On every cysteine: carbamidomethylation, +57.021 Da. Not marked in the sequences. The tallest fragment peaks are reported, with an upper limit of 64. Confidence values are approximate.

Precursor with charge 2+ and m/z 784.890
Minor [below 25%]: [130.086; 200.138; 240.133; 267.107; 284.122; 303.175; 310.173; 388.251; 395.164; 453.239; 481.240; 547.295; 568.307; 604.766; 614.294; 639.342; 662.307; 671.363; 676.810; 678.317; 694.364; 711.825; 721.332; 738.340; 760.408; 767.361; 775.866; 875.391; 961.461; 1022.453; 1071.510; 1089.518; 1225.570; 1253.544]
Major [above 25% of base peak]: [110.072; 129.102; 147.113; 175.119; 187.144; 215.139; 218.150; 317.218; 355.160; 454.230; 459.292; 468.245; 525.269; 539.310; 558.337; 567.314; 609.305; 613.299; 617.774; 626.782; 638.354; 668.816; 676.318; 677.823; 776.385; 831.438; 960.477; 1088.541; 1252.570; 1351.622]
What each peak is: imm H (110.072), y1-H2O (129.102), y1-NH3 (130.086), y1 (147.113), a2 (187.144), y2-H2O (200.138), b2 (215.139), y2 (218.150), int EH (267.107), y3 (317.218), int EHQ (395.164), b4 (481.240), b5 (609.305), y10++ (613.299), b10-H2O++ (617.774), b10++ (626.782), y11-H2O++ (668.816), b11++ (676.318), y11++ (677.823), y6 (694.364), b12++ (711.825), b6 (738.340), prec-NH3++ (776.385), y7 (831.438), b7 (875.391), y8 (960.477), b8 (1022.453), y9-NH3 (1071.510), y9 (1088.541), b10 (1252.570), b11 (1351.622)
ID: TLEHQEHFTEVAK (0.99)
Mods: none
Formula: C69H105N19O23
Monoisotopic mass: 1567.7631 Da
Matched intensity: 58%
Cleavages seen: 10 of 12
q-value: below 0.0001
Observed mass: 1567.765 Da
Order not fixed by the main ion series: T1-L2, T9-E10

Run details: Organism: Nasonia vitripennis. Cleavage enzyme: trypsin. The instrument used was Q Exactive HF.